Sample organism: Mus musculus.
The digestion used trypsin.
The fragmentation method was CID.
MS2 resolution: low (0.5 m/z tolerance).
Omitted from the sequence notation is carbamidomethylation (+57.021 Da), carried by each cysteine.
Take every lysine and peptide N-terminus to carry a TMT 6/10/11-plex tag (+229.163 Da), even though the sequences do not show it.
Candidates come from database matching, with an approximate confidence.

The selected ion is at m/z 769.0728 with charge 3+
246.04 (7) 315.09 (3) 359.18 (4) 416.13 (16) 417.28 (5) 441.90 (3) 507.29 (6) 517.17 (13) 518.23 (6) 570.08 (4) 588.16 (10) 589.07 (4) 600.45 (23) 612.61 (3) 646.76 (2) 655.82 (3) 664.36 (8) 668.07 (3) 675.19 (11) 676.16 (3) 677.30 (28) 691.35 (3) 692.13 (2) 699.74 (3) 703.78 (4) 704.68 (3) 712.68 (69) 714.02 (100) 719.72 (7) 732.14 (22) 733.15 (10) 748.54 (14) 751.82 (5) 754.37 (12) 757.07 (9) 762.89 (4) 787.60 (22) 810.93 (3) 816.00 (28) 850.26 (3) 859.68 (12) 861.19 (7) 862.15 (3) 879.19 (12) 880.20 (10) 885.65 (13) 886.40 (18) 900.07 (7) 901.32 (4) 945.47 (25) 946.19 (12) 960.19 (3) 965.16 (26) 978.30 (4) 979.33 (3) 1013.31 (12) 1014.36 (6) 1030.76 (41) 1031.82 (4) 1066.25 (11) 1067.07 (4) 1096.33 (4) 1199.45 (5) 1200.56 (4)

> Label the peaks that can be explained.
y2 +AR = 246.04; y3 +L = 359.18; y4 +G = 416.13; y5 +T = 517.17; y6 +A = 588.16; y7 +S = 675.19; y8 +G = 732.14; y9 +F = 879.19; y10 +V = 978.30; y12++ +WQ = 646.76; b7 = 1013.31; b8 +W = 1199.45; b9++ +Q = 664.36; b10++ +V = 714.02; b11++ +F = 787.60; b12++ +G = 816.00; b13++ +S = 859.68; b15++ +AT = 945.47; b17++ +GL = 1030.76; b18++ +A = 1066.25; y6-H2O = 570.08; b4-H2O = 668.07; y4 isotope = 417.28; y5 isotope = 518.23; y7 isotope = 676.16; y8 isotope = 733.15; b7 isotope = 1014.36; b8 isotope = 1200.56

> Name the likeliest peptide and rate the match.
DEDPTLLWQVFGSATGLAR
Assignment confidence: 99%
Lower-ranked matches: none in contention